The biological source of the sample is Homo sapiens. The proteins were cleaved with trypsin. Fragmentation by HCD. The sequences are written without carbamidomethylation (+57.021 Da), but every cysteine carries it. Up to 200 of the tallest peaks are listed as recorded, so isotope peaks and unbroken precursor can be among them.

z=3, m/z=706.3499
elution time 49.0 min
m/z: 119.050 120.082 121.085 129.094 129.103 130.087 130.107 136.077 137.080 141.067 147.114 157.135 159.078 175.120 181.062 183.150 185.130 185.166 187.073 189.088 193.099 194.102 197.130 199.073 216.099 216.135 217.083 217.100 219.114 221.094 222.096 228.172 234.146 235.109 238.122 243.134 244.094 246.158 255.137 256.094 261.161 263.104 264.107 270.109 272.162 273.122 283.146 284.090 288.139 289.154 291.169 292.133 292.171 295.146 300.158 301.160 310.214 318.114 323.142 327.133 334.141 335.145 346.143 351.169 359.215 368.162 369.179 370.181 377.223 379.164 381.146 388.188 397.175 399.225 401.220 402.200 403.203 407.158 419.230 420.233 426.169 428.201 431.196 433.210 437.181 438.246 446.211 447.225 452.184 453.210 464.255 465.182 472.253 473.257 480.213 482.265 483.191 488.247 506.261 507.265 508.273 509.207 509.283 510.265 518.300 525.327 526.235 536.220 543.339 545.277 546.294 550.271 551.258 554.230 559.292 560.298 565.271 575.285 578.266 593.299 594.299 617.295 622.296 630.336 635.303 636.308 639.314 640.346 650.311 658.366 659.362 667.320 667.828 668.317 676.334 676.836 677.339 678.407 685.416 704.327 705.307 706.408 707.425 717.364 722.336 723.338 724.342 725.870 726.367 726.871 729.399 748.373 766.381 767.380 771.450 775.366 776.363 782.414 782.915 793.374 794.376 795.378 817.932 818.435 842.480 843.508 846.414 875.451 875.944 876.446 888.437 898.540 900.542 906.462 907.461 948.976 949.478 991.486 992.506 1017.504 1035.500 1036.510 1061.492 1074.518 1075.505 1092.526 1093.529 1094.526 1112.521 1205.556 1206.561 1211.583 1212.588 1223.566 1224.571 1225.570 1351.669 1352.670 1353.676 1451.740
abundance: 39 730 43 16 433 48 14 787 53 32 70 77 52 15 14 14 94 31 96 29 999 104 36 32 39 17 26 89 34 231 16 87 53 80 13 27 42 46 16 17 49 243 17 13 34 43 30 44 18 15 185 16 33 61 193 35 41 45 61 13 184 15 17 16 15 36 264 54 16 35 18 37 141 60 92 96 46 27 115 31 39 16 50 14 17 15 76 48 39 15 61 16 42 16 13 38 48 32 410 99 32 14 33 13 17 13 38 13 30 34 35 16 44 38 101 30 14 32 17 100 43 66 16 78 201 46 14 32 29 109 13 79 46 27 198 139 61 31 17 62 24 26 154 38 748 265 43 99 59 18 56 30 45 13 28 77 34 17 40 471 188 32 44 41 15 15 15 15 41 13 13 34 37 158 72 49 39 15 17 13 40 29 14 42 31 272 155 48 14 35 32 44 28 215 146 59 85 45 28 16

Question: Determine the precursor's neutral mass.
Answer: Neutral mass: 2116.028 Da; formula: (m/z − 1.00728) × 3.

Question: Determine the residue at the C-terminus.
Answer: Lysine (K)

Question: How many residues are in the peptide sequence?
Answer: 20 residues long.

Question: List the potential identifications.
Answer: GYFDALVKMGELASESQGSK (99%)

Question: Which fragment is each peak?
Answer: immonium F at 120.08; immonium F isotope at 121.09; y1-H2O at 129.10; y1-NH3 at 130.09; y1-H2O isotope at 130.11; immonium Y at 136.08; immonium Y isotope at 137.08; int(AS-H2O) at 141.07; y1 at 147.11; int(AL-CO) at 157.14; int(AS) at 159.08; int(AL) at 185.13; int(DA) at 187.07; int(SE-CO) at 189.09; a2 at 193.10; a2 isotope at 194.10; int(SE-H2O) at 199.07; int(SQ) at 216.10; y2-H2O at 216.14; int(SE) at 217.08; b2 at 221.09; b2 isotope at 222.10; int(VK) at 228.17; y2 at 234.15; int(FD-CO) at 235.11; int(EL) at 243.13; int(FD) at 263.10; int(FD) isotope at 264.11; int(LAS) at 272.16; int(SQG) at 273.12; y3 at 291.17; y3 isotope at 292.17; int(DAL) at 300.16; int(DAL) isotope at 301.16; int(MGE) at 318.11; int(FDA) at 334.14; int(FDA) isotope at 335.15; int(VKM) at 359.22; b3 at 368.16; y8-H2O++ at 388.19; int(DALV) at 399.23; y4-H2O at 401.22; y4-NH3 at 402.20; y4-NH3 isotope at 403.20; y4 at 419.23; y4 isotope at 420.23; int(YFD) at 426.17; int(MGEL) at 431.20; int(KMGE) at 446.21; int(FDAL) at 447.23; b4-H2O at 465.18; b4 at 483.19; y5-H2O at 488.25; y5 at 506.26; y5 isotope at 507.27; y5 2nd isotope at 508.27; a5 at 526.24; b5-H2O at 536.22; b5 at 554.23; y6-H2O at 617.30; y6 at 635.30; y6 isotope at 636.31; a6 at 639.31; b6 at 667.32; b6 isotope at 668.32; y13++ at 676.33; y13++ isotope at 676.84; y13++ 2nd isotope at 677.34; y7-H2O at 704.33; y14-NH3++ at 717.36; y7 at 722.34; y7 isotope at 723.34; y7 2nd isotope at 724.34; y14++ at 725.87; y14++ isotope at 726.37; y14++ 2nd isotope at 726.87; b7-H2O at 748.37; b7 at 766.38; b7 isotope at 767.38; y8-H2O at 775.37; y8-H2O isotope at 776.36; y15++ at 782.41; y8 at 793.37; y8 isotope at 794.38; y8 2nd isotope at 795.38; y16++ at 817.93; y16++ isotope at 818.44; y17++ at 875.45; y9-H2O at 888.44; y9 at 906.46; y9 isotope at 907.46; y18++ at 948.98; y18++ isotope at 949.48; y10-H2O at 1017.50; y10 at 1035.50; y10 isotope at 1036.51; y11-H2O at 1074.52; y11-NH3 at 1075.51; y11 at 1092.53; y11 isotope at 1093.53; y11 2nd isotope at 1094.53; y12-H2O at 1205.56; y12-H2O isotope at 1206.56; b11 at 1211.58; b11 isotope at 1212.59; y12 at 1223.57; y12 isotope at 1224.57; y12 2nd isotope at 1225.57; y13 at 1351.67; y13 isotope at 1352.67; y13 2nd isotope at 1353.68

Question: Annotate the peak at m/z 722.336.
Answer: You are looking at y7 at m/z 722.336, which corresponds to the last 7 residues (SESQGSK), charge 1+.

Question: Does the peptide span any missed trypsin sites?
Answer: 1 altogether: after K8.

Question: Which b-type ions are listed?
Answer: b2, b3, b4, b5, b6, b7 and b11.

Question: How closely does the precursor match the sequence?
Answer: The calculated value is m/z 706.3455, and the resulting error is +6.2 ppm.